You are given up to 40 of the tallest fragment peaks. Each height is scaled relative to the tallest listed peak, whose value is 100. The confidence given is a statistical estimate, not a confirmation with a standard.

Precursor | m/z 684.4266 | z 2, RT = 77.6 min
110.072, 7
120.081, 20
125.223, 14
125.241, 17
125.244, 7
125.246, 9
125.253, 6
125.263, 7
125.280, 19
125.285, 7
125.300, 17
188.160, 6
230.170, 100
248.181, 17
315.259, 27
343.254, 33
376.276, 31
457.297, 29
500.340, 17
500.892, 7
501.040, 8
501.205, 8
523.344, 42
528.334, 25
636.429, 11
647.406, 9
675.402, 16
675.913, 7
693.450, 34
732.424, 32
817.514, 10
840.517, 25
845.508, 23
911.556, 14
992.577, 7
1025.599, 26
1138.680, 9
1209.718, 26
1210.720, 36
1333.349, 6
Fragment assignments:
y1 +K(+229.16)	376.276
y2 +F	523.344
y3 +I	636.429
y4 +G	693.450
y5 +F	840.517
y6 +A	911.556
y7 +N	1025.599
b1 +(+229.16)-I	343.254
b2 +N	457.297
b3 +A	528.334
b4 +F	675.402
b5 +G	732.424
b6 +I	845.508
b7 +F	992.577
a1	315.259
a3	500.340
a4	647.406
a6	817.514
precursor-NH3++	675.913
F immonium	120.081
cleaved tag	230.170
ID: (+229.16)-INAFGIFK(+229.16) (confidence 0.99)
PTMs: a TMT 6/10/11-plex tag on the N-terminus and a TMT 6/10/11-plex tag on K8 | Molecular formula: C61[13C]8H108N12[15N]2O14 | Monoisotopic mass: 1366.8379 Da | Precursor mass error: +0.6 ppm | Share of listed intensity explained: 70% | Cleavages seen: 7 of 7 | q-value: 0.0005 | From protein: Pentraxin family member (LOC115554653, A0A8C4Z9P1) | Protein positions: 74-81 | Species: Gadus morhua | Neutral mass: 1366.839 Da | Order taken from the database: none

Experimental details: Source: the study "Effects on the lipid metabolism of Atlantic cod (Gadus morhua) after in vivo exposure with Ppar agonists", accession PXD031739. Sample organism: Gadus morhua. Conditions of this sample: material: liver. Proteolytic enzyme: trypsin. How were the spectra acquired? On Q Exactive, using HCD.